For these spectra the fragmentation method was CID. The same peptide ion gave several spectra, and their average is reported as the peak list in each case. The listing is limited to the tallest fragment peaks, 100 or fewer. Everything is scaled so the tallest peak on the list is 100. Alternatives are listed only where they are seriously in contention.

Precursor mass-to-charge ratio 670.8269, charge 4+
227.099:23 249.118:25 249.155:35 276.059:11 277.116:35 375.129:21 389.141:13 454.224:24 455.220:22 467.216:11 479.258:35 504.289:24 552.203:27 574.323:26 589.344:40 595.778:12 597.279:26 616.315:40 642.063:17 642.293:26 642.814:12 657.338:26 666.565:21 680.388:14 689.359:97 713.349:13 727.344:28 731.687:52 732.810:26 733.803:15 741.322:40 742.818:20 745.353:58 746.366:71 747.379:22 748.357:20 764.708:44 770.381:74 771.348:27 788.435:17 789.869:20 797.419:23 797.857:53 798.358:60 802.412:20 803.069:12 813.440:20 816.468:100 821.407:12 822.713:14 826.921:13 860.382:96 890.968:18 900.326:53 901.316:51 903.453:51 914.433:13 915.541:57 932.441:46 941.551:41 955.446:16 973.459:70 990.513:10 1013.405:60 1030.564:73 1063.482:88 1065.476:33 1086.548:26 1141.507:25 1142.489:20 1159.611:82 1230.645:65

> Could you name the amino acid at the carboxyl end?
K, that is, lysine.

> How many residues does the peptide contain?
Peptide length = 22 residues.

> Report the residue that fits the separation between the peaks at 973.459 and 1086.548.
That is a gap of 113.089, so it matches leucine or isoleucine (L/I) (residue mass 113.084).

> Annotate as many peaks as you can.
y6+++ = 249.12 | b2+ = 276.06 | b3+ = 389.14 | int PENI = 454.22 | y4+ = 479.26 | y5+ = 616.32 | y21++++ = 642.06 | y11++ = 657.34 | prec-NH3++++ = 666.57 | int PENILL = 680.39 | y12-NH3++ = 713.35 | y6-H2O+ = 727.34 | y18+++ = 731.69 | b12-NH3++ = 732.81 | b12++ = 741.32 | y6+ = 745.35 | y19+++ = 764.71 | y13++ = 770.38 | b13++ = 797.86 | b13++ iso1 = 798.36 | y20+++ = 802.41 | y7+ = 860.38 | y15++ = 890.97 | b7+ = 900.33 | b7+ iso1 = 901.32 | y8-H2O+ = 955.45 | y8+ = 973.46 | b8+ = 1013.41 | y9+ = 1086.55 | b9+ = 1141.51

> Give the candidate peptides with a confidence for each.
DC(+57.02)IVHC(+57.02)DIKPENILLDEHFNAK - 0.99